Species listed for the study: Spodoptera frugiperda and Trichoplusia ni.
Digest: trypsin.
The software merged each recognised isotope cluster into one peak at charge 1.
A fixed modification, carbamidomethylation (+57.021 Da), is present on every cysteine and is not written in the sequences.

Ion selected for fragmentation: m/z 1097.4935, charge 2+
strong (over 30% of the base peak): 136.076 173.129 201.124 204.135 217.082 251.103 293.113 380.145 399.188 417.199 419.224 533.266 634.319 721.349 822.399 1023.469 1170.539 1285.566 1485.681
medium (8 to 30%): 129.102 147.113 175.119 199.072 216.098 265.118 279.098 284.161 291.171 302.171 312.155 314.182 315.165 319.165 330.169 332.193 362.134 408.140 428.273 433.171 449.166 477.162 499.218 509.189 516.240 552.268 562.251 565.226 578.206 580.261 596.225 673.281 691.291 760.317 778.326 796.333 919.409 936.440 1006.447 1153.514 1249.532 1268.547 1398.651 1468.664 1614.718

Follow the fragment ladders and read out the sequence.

At charge 2+, a precursor m/z of 1097.4935 gives a neutral mass of 2192.972 Da.

The y series goes from the C-terminus, and its starting value is water plus a proton (19.018):
y1 147.113: +128.095 = K
y2 204.135: +57.022 = G
y3 332.193: +128.058 = Q
y4 419.224: +87.031 = S
y5 533.266: +114.042 = N
y6 634.319: +101.053 = T
y7 721.349: +87.030 = S
y8 822.399: +101.050 = T
y9 936.440: +114.041 = N
y10 1023.469: +87.029 = S
y11 1170.539: +147.070 = F
y12 1285.566: +115.027 = D
y13 1398.651: +113.085 = L/I
y14 1485.681: +87.030 = S
y15 1614.718: +129.037 = E
From: last y ion; to: whole peptide (MH+); difference: 579.26 = a stretch of undetermined residues

b series read N-terminus first; origin at a proton (1.007):
b2 201.124: +200.117 = perhaps L/I + S, or T + V (order unknown)
b3 302.171: +101.047 = T
b4 417.199: +115.028 = D
b5 580.261: +163.062 = Y
b7 796.333: +216.072 = perhaps D + T, or E + S (order unknown)

Result: (200.117 Da)TDYESLDFSNTSTNSQGK, incomplete where a mass is shown. Read L as L or I.

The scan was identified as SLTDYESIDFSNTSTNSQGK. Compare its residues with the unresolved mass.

200.117 = SL (calculated 200.116)
Its calculated mass is 2192.971 Da, and the precursor gives 2192.972.

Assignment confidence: 99%
Peak annotations: 147.11: y_1 +K, 204.14: y_2 +G, 332.19: y_3 +Q, 419.22: y_4 +S, 533.27: y_5 +N, 634.32: y_6 +T, 721.35: y_7 +S, 822.40: y_8 +T, 936.44: y_9 +N, 1023.47: y_10 +S, 1170.54: y_11 +F, 1285.57: y_12 +D, 1398.65: y_13 +I, 1485.68: y_14 +S, 1614.72: y_15 +E, 201.12: b_2 +SL, 302.17: b_3 +T, 417.20: b_4 +D, 580.26: b_5 +Y, 796.33: b_7 +ES, 129.10: y_1-H2O, 314.18: y_3-H2O, 315.17: y_3-NH3, 516.24: y_5-NH3, 919.41: y_9-NH3, 1268.55: y_12-NH3, 1468.66: y_14-NH3, 284.16: b_3-H2O, 399.19: b_4-H2O, 562.25: b_5-H2O, 691.29: b_6-H2O, 778.33: b_7-H2O, 1153.51: b_10-H2O, 173.13: a_2, 552.27: a_5, 199.07: int TD-H2O, 216.10: int NT, 217.08: int TD, 251.10: int DY-CO, 265.12: int YE-CO, 279.10: int DY, 293.11: int YE, 362.13: int TDY-H2O, 380.15: int TDY, 408.14: int DYE, 509.19: int TDYE, 136.08: immonium Y